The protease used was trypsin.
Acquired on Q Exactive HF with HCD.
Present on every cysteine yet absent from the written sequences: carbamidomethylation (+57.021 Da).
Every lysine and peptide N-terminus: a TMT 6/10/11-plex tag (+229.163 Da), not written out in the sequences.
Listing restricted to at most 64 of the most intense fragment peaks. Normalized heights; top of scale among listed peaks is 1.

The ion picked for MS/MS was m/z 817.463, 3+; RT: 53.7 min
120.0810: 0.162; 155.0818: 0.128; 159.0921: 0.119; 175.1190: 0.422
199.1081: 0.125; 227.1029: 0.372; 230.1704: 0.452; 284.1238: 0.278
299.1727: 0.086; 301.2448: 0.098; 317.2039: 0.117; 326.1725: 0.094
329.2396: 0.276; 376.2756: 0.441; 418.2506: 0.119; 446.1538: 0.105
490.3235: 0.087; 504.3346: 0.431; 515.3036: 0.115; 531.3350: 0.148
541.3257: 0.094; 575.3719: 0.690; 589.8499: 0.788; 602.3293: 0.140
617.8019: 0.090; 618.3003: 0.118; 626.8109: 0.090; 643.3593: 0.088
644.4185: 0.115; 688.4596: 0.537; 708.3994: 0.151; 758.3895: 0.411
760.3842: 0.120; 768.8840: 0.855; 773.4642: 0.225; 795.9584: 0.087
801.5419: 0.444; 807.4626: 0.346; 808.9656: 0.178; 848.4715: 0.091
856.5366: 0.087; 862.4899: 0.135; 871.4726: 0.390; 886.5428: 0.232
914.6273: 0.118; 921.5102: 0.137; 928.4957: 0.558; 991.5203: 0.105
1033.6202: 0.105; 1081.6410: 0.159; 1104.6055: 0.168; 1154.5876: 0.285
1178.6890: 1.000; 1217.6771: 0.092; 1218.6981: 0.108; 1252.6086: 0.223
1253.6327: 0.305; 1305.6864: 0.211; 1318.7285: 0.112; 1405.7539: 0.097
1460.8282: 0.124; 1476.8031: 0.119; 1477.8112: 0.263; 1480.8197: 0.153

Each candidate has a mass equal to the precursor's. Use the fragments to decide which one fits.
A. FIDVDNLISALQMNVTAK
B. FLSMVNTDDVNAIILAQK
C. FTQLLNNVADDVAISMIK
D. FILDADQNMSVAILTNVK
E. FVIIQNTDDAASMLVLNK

Option B.

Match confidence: 0.99
Marked peaks: [(120.0810, "imm. F"), (230.1704, "cleaved tag"), (299.1727, "internal NAI"), (376.2756, "y1"), (446.1538, "internal NTDD"), (490.3235, "b2"), (504.3346, "y2"), (575.3719, "y3"), (688.4596, "y4"), (708.3994, "b4"), (801.5419, "y5"), (807.4626, "b5"), (914.6273, "y6"), (921.5102, "b6"), (1252.6086, "b9")]
Probable second peptide in the scan: STLLELFGQIER, 2+, precursor 817.97. Ions: y1 175.1190, b2 418.2506, b3 531.3350, y5 602.3293, b4 644.4185, b5 773.4642, b6 886.5428, y8 991.5203, b7 1033.6202, y9 1104.6055, b9 1218.6981, b11 1460.8282